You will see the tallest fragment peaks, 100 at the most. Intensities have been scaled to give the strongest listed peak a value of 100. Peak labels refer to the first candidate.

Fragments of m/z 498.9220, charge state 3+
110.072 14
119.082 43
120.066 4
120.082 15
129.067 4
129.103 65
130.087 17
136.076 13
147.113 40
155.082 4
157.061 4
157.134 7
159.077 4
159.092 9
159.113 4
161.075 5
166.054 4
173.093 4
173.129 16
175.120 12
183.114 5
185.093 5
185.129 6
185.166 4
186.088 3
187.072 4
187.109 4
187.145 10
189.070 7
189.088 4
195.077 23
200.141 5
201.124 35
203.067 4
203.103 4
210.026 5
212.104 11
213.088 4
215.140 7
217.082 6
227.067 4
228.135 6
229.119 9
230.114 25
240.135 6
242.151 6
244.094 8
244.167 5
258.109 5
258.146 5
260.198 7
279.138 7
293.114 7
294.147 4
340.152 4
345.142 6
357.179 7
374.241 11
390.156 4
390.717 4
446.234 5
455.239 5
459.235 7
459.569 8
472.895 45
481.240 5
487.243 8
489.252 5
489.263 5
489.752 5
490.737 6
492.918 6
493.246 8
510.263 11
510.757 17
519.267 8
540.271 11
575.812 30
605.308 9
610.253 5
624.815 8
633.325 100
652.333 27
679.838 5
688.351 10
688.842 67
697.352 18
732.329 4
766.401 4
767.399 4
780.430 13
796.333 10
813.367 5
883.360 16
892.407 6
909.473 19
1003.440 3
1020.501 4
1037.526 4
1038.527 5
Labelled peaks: 633.325 [y10 2+], 688.842 [y11-NH3 2+], 129.103 [y1-H2O], 147.113 [y1], 201.124 [internal DL-CO], 575.812 [y9 2+], 652.333 [y5], 230.114 [b2], 909.473 [y7], 697.352 [y11 2+], 130.087 [y1-NH3], 510.757 [y8-NH3 2+], 780.430 [y6], 136.076 [Imm-Y], 374.241 [y3], 212.104 [b2-H2O], 510.263 [y8-H2O 2+], 688.351 [y11-H2O 2+], 229.119 [internal DL], 493.246 [precursor-NH3 3+], 519.267 [y8 2+], 624.815 [y10-NH3 2+], 244.094 [internal QD], 357.179 [internal QDL], 260.198 [y2], 240.135 [internal EK-H2O], 492.918 [precursor-H2O 3+], 228.135 [internal NL], 345.142 [b3], 242.151 [internal LQ], 258.109 [internal QE], 446.234 [y7-H2O 2+], 200.141 [internal NL-CO], 258.146 [internal EK], 1038.527 [y8 isotope], 455.239 [y7 2+], 1037.526 [y8], 390.717 [y6 2+], 1020.501 [y8-NH3], 213.088 [b2-NH3]
Potential peptides: {"TQDLQEKYDNLK": "almost certain, 99%"}
Molecular formula: C64H103N17O24
Monoisotopic mass: 1493.7362 Da
Precursor error: +5.3 ppm
Order taken from the database: Y8-D9

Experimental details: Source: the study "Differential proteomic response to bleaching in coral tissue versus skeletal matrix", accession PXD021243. The sample: organism: Montipora capitata; material: skeletal matrix; treatment: non-bleached. The digest was prepared with trypsin. The spectra come from Q Exactive, and fragmentation was by HCD.